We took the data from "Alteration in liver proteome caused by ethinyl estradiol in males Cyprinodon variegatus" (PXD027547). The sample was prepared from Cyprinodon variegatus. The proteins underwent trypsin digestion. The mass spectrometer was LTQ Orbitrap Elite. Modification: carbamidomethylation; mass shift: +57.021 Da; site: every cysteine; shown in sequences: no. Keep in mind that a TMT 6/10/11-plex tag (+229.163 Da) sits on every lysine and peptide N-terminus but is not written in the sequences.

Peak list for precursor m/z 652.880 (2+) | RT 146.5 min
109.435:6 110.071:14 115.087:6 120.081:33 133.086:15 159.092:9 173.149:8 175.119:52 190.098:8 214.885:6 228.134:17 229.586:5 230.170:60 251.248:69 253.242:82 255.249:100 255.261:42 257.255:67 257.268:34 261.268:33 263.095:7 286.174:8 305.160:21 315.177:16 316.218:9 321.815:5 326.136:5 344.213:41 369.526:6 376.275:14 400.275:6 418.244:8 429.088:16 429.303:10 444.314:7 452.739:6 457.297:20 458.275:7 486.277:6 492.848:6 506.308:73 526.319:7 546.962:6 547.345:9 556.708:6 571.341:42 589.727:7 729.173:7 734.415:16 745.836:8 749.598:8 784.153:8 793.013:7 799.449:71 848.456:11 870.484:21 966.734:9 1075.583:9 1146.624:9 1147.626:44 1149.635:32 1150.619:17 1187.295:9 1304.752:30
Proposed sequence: NINIDALFR, secure, 99%
PTMs: only the fixed ones
Chemical formula: C56[13C]4H98N15[15N]O16
Bond coverage: 6 of 8
Protein: Testis enhanced gene transcript (BAX inhibitor 1) (A0A3Q2E323)
Organism: Cyprinodon variegatus
Precursor neutral mass: 1303.745 Da
What each peak is: 120.081 = Imm-F, 175.119 = y1, 230.170 = tag ion, 305.160 = y2-NH3, 316.218 = a1, 344.213 = b1, 418.244 = y3-NH3, 429.303 = a2, 457.297 = b2, 506.308 = y4, 571.341 = b3, 734.415 = y6, 799.449 = b5, 848.456 = y7, 870.484 = b6, 1304.752 = precursor